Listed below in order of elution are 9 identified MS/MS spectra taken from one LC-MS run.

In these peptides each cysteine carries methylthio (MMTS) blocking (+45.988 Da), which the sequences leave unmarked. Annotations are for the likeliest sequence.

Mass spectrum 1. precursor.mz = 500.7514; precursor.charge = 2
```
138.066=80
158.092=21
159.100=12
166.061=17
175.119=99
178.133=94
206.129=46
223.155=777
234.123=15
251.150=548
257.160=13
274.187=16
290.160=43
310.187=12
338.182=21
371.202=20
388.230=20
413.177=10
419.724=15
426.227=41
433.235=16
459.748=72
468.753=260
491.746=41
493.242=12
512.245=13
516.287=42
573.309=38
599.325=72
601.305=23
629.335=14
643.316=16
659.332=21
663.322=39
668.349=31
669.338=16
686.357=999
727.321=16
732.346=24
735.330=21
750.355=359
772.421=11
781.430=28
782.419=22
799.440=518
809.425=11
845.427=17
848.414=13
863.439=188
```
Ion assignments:
- 158.092: y1-NH3
- 175.119: y1
- 223.155: a2
- 251.150: b2
- 257.160: y2-NH3
- 274.187: y2
- 310.187: a3
- 338.182: b3
- 371.202: y3-NH3
- 388.230: y3
- 468.753: parent-CH4SO(2+)
- 491.746: parent-H2O(2+)
- 516.287: y4
- 599.325: y5-CH4SO
- 663.322: y5
- 686.357: y6-CH4SO
- 727.321: b6
- 732.346: y6-H2O
- 750.355: y6
- 799.440: y7-CH4SO
- 845.427: y7-H2O
- 863.439: y7
Best match: HLSM(+15.99)QNVR (confidence 99%)

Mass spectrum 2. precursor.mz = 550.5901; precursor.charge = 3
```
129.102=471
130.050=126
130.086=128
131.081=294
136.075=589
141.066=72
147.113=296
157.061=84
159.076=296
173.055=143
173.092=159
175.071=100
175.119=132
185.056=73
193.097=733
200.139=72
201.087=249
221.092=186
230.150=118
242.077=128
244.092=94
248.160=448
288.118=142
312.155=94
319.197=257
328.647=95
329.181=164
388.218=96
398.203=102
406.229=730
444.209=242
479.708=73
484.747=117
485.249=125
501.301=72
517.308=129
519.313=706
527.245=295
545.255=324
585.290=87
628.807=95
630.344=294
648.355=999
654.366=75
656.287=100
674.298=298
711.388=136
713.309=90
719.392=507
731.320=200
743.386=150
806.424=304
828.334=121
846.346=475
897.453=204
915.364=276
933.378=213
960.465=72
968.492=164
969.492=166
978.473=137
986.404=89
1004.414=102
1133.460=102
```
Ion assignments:
- 136.075: Y immonium
- 175.119: y1
- 193.097: a2
- 221.092: b2
- 484.747: y10(2+)
- 485.249: y10(2+) 13C
- 517.308: y5
- 654.366: y6
- 711.388: y7
- 897.453: y9
- 968.492: y10
- 969.492: y10 13C
Best match: GYSSSAEAGEGHATVAR (confidence 90%)

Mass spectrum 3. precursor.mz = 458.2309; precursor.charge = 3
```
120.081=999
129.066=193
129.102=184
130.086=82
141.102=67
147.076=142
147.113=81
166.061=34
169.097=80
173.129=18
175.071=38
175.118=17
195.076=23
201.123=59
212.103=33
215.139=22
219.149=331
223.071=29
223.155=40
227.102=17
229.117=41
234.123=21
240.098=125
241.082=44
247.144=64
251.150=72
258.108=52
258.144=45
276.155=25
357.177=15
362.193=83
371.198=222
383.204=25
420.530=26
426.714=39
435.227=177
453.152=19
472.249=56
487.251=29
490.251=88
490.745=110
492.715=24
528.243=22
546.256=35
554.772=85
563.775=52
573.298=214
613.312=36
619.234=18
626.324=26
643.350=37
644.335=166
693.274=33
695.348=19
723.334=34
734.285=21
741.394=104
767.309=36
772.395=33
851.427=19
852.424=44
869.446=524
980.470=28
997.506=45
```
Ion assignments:
- 120.081: F immonium
- 129.102: y1-H2O
- 130.086: y1-NH3
- 147.113: y1
- 201.123: internal VE-CO
- 212.103: internal PN
- 219.149: a2
- 227.102: internal PE
- 229.117: internal VE
- 240.098: internal EQ-H2O
- 247.144: b2
- 258.108: internal EQ
- 258.144: y2-H2O
- 276.155: y2
- 357.177: internal VEQ
- 383.204: internal PER
- 426.714: y7-NH3(2+)
- 435.227: y7(2+)
- 487.251: y4
- 490.251: y8-H2O(2+)
- 490.745: y8-NH3(2+)
- 554.772: y9-H2O(2+)
- 563.775: y9(2+)
- 613.312: y10(2+)
- 626.324: y5-NH3
- 643.350: y5
- 772.395: y6
- 852.424: y7-NH3
- 869.446: y7
- 980.470: y8-NH3
- 997.506: y8
Best match: FVEQPERPNEK (confidence 99%)

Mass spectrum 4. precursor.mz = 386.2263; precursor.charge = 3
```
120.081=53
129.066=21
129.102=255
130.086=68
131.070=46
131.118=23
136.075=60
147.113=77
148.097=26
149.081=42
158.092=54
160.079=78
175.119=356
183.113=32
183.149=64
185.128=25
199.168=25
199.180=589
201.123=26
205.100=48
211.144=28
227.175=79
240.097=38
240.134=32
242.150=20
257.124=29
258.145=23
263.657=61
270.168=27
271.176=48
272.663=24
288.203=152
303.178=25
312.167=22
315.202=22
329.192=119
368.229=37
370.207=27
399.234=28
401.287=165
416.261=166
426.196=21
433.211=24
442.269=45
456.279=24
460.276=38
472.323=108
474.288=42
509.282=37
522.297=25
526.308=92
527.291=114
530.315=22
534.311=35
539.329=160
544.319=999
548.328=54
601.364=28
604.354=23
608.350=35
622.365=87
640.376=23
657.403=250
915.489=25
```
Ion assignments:
- 158.092: y1-NH3
- 175.119: y1
- 271.176: y2-NH3
- 288.203: y2
- 401.287: y3
- 442.269: b4
- 472.323: y4
- 522.297: y9(2+)
- 601.364: y5
- 915.489: y8
Best match: IKEANEALLR (confidence 99%)

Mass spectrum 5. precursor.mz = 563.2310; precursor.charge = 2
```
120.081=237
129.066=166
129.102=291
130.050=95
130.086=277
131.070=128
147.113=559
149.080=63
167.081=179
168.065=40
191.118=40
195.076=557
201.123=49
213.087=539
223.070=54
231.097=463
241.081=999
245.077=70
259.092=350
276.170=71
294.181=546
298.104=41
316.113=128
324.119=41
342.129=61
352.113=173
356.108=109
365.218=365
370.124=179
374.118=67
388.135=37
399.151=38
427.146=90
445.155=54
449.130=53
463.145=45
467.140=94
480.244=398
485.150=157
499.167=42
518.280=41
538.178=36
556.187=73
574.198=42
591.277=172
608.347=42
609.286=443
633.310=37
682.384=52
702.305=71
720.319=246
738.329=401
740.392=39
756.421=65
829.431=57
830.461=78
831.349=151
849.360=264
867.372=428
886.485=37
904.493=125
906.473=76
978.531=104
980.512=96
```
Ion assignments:
- 120.081: F immonium
- 129.102: y1-H2O
- 130.086: y1-NH3
- 147.113: y1
- 231.097: a2
- 241.081: b2-H2O
- 245.077: internal ED
- 259.092: b2
- 276.170: y2-H2O
- 294.181: y2
- 298.104: internal EDA-H2O
- 316.113: internal EDA
- 356.108: internal EED-H2O
- 365.218: y3
- 370.124: b3-H2O
- 374.118: internal EED
- 388.135: b3
- 445.155: internal EEDA
- 480.244: y4
- 499.167: b4-H2O
- 591.277: y5-H2O
- 609.286: y5
- 720.319: y6-H2O
- 738.329: y6
- 849.360: y7-H2O
- 867.372: y7
Best match: EEEEEDAFK (confidence 99%)

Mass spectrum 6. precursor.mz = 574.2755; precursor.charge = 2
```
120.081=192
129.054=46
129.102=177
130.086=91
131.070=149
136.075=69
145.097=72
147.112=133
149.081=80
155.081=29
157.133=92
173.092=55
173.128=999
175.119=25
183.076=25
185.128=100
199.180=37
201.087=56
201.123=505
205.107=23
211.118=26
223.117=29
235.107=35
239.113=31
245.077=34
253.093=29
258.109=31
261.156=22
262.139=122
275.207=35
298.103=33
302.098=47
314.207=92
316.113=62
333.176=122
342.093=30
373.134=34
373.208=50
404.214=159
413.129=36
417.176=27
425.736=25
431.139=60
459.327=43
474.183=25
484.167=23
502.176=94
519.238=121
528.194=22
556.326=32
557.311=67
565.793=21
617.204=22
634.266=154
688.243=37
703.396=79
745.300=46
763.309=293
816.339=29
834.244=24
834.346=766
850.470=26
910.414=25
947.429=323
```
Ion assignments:
- 129.102: y1-H2O
- 130.086: y1-NH3
- 147.112: y1
- 157.133: internal IA-CO
- 173.092: internal AE-CO
- 173.128: a2
- 183.076: internal AE-H2O
- 185.128: internal IA
- 201.087: internal AE
- 201.123: b2
- 245.077: internal ED
- 258.109: internal DAA
- 262.139: y2
- 298.103: internal AED-H2O
- 302.098: internal DDA
- 314.207: b3
- 316.113: internal AED
- 333.176: y3
- 373.134: internal DDAA
- 404.214: y4
- 431.139: internal AEDD
- 519.238: y5
- 634.266: y6
- 745.300: y7-H2O
- 763.309: y7
- 816.339: y8-H2O
- 834.346: y8
- 947.429: y9
Best match: SLIAEDDAADK (confidence 99%)

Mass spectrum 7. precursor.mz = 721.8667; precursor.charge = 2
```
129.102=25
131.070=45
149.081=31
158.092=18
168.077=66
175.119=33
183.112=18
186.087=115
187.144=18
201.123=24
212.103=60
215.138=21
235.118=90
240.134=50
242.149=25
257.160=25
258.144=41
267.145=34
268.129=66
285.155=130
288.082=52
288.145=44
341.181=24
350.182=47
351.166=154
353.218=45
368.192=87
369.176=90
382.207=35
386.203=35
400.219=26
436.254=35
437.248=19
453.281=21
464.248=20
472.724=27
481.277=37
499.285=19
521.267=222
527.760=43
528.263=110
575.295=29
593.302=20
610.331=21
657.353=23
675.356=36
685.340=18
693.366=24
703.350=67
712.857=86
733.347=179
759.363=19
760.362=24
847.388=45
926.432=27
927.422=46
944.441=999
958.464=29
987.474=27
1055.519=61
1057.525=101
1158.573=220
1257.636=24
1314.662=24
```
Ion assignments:
- 158.092: a2
- 168.077: b2-H2O
- 175.119: y1
- 183.112: internal VT-H2O
- 186.087: b2
- 187.144: internal TL-CO
- 201.123: internal VT
- 212.103: internal PN
- 215.138: internal TL
- 240.134: internal GVT-H2O
- 257.160: a3
- 258.144: internal GVT
- 267.145: b3-H2O
- 268.129: b3-NH3
- 285.155: b3
- 368.192: b4-H2O
- 369.176: b4-NH3
- 386.203: b4
- 464.248: y4
- 472.724: y9(2+)
- 481.277: b5-H2O
- 499.285: b5
- 521.267: y5
- 712.857: parent-H2O(2+)
- 733.347: y7
- 847.388: y8
- 926.432: y9-H2O
- 927.422: y9-NH3
- 944.441: y9
- 1057.525: y10
- 1158.573: y11
- 1257.636: y12
- 1314.662: y13
Best match: QGVTLPNPDGTSTR (confidence 99%)

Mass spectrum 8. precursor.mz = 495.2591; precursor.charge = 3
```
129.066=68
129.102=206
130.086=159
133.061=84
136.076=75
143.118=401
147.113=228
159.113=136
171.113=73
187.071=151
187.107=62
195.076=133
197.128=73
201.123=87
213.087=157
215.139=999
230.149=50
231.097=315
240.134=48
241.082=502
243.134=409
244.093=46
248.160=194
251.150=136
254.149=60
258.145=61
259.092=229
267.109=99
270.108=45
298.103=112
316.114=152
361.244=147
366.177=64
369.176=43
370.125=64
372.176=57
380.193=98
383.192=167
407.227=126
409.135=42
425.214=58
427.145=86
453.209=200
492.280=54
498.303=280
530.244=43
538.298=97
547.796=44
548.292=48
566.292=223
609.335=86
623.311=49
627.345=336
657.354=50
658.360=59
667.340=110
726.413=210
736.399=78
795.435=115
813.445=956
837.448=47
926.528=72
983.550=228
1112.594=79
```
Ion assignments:
- 129.102: y1-H2O
- 130.086: y1-NH3
- 143.118: internal GI-CO
- 147.113: y1
- 159.113: internal SV-CO
- 171.113: internal GI
- 187.071: internal EG
- 187.107: internal SV
- 201.123: internal IS
- 215.139: a2
- 230.149: y2-H2O
- 231.097: internal EE-CO
- 240.134: internal GIS-H2O
- 241.082: internal EE-H2O
- 243.134: b2
- 248.160: y2
- 251.150: internal HL
- 258.145: internal GIS
- 259.092: internal EE
- 267.109: internal EH
- 298.103: internal EEG-H2O
- 316.114: internal EEG
- 361.244: y3
- 366.177: internal VEH
- 372.176: b3
- 380.193: internal EHL
- 407.227: y7(2+)
- 453.209: internal SVEH
- 492.280: y9(2+)
- 498.303: y4
- 547.796: y10-H2O(2+)
- 548.292: y10-NH3(2+)
- 609.335: y5-H2O
- 627.345: y5
- 726.413: y6
- 795.435: y7-H2O
- 813.445: y7
- 926.528: y8
- 983.550: y9
- 1112.594: y10
Best match: LEEEGISVEHLTK (confidence 99%)

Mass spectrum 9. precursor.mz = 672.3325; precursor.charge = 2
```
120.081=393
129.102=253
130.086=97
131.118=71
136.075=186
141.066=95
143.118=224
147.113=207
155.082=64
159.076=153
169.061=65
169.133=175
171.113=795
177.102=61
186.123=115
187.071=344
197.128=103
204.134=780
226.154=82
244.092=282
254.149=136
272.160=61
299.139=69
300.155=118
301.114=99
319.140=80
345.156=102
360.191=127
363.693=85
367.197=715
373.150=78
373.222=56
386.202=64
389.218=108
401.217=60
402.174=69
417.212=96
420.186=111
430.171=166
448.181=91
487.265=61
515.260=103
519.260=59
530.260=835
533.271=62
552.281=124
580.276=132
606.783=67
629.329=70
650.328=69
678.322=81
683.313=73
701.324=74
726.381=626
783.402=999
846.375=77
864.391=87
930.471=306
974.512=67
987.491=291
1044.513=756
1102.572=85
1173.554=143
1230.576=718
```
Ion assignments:
- 120.081: F immonium
- 129.102: y1-H2O
- 130.086: y1-NH3
- 136.075: Y immonium
- 143.118: a2
- 147.113: y1
- 155.082: internal GP
- 159.076: internal GE-CO
- 169.061: internal GE-H2O
- 169.133: internal PV-CO
- 171.113: b2
- 186.123: y2-H2O
- 187.071: internal GE
- 197.128: internal PV
- 204.134: y2
- 244.092: internal GEG
- 254.149: internal GPV
- 272.160: a3
- 300.155: b3
- 301.114: internal GEGG
- 319.140: internal GGFG
- 360.191: internal PVY
- 363.693: y6(2+)
- 367.197: y3
- 401.217: internal FGPV
- 417.212: internal GPVY
- 530.260: y4
- 580.276: internal PVYYG
- 606.783: y12-H2O(2+)
- 629.329: y5
- 726.381: y6
- 783.402: y7
- 930.471: y8
- 987.491: y9
- 1044.513: y10
- 1173.554: y11
- 1230.576: y12
Best match: IGEGGFGPVYYGK (confidence 99%)

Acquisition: Species: Marchantia polymorpha. The proteins were cleaved with trypsin. Mass spectrometer Orbitrap Exploris 480, fragmentation HCD.